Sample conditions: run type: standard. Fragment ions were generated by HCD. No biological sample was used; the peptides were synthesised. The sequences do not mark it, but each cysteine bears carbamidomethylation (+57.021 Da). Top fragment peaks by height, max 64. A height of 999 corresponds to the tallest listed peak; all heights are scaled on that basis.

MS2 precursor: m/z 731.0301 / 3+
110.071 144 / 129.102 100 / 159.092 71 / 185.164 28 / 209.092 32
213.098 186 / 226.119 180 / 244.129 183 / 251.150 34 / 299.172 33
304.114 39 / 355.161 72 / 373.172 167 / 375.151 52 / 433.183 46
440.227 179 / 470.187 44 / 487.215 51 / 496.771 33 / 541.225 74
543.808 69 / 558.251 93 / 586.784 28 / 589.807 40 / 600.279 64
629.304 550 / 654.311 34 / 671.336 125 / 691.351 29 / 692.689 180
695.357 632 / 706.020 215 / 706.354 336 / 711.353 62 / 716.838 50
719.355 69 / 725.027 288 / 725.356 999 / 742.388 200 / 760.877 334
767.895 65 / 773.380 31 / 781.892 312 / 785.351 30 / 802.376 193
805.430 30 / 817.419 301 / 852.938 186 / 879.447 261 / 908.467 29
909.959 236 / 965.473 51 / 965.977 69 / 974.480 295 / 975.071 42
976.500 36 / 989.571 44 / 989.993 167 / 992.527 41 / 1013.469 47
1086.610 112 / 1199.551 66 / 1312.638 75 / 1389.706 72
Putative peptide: DKENALMPNWLHLPVGYHG [99%]
Modified residues: none
Chemical formula: C100H147N27O27S
Precursor mass error: +0.2 ppm
Backbone bonds with an ion: 15 of 18
Precursor neutral mass: 2190.068 Da
Labelled peaks: 725.356 -> b12++, 695.357 -> y12++, 629.304 -> y6, 760.877 -> y13++, 781.892 -> b13++, 817.419 -> y14++, 974.480 -> y17++, 725.027 -> precursor-H2O+++, 879.447 -> y8, 909.959 -> y16++, 742.388 -> y7, 802.376 -> b7, 213.098 -> y2, 852.938 -> y15++, 244.129 -> b2, 226.119 -> b2-H2O, 692.689 -> y18+++, 440.227 -> y8++, 989.993 -> b17++, 373.172 -> b3, 110.071 -> immonium H, 671.336 -> b6, 558.251 -> b5, 1312.638 -> b11, 541.225 -> b5-NH3, 355.161 -> b3-H2O, 1389.706 -> y12, 159.092 -> immonium W, 965.977 -> y17-H2O++ isotope, 1199.551 -> b10, 600.279 -> b10++, 487.215 -> b4, 965.473 -> y17-H2O++, 716.838 -> b12-NH3++, 1013.469 -> b9, 433.183 -> y4, 470.187 -> b4-NH3, 992.527 -> y9, 589.807 -> y10++, 654.311 -> b6-NH3, 251.150 -> internal LH, 299.172 -> internal NAL, 496.771 -> y9++, 773.380 -> b13-NH3++, 785.351 -> b7-NH3, 908.467 -> b16++